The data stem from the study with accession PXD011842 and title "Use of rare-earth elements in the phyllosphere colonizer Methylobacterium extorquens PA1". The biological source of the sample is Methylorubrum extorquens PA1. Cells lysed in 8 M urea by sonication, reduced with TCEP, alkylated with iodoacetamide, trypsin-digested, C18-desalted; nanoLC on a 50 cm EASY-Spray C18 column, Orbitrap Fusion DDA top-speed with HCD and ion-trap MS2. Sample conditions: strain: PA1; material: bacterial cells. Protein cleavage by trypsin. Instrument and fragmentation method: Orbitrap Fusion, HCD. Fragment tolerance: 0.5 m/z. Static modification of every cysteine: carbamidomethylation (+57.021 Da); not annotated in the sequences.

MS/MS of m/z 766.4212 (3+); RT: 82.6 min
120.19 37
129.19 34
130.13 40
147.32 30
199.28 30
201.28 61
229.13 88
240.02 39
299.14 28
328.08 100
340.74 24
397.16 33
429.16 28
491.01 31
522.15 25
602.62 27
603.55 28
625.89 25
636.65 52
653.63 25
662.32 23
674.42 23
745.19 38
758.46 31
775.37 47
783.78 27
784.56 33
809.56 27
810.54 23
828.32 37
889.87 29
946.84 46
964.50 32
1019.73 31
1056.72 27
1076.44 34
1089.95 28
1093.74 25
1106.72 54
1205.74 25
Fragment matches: y1 +K 147.32, y11 1093.74, y15^2 745.19, y19^3 636.65, b4^2 240.02, b6 +AI 662.32, b7 +F 809.56, y1-18 129.19, b17-18^2 889.87, b10 or b21^2 1076.44, immonium F 120.19
Possible peptides:
1. KFN(deam)SAIFPGLQGGPLMHVIAAK, very weak
Observed mass: 2296.242 Da